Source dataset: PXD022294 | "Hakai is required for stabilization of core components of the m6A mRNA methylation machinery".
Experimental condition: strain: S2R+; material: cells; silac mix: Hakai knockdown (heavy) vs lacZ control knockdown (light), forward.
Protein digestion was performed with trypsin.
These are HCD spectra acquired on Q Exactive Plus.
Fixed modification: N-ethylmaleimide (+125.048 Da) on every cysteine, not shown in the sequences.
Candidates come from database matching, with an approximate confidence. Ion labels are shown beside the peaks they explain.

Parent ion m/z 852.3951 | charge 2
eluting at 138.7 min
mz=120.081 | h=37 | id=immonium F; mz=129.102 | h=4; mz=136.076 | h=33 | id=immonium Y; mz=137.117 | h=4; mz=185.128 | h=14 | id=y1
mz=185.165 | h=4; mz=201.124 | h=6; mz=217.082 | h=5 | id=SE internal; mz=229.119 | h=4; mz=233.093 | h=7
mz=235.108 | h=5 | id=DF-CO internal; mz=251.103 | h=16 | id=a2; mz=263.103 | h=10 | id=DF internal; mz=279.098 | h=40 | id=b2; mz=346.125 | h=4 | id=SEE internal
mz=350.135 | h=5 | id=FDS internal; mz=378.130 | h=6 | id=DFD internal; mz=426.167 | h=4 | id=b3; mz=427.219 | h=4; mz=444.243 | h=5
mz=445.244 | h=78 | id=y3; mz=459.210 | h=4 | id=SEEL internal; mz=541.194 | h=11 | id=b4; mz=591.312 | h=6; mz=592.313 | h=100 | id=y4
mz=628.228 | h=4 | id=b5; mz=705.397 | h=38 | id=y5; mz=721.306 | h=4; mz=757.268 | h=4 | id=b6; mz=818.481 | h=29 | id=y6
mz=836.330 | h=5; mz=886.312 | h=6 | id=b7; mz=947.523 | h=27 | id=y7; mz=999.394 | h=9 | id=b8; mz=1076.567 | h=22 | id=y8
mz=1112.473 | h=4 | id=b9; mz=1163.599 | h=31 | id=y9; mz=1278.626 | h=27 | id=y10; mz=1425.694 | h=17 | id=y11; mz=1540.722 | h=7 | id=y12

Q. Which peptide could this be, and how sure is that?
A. YDFDSEELIFPYR(+10.01) - 0.99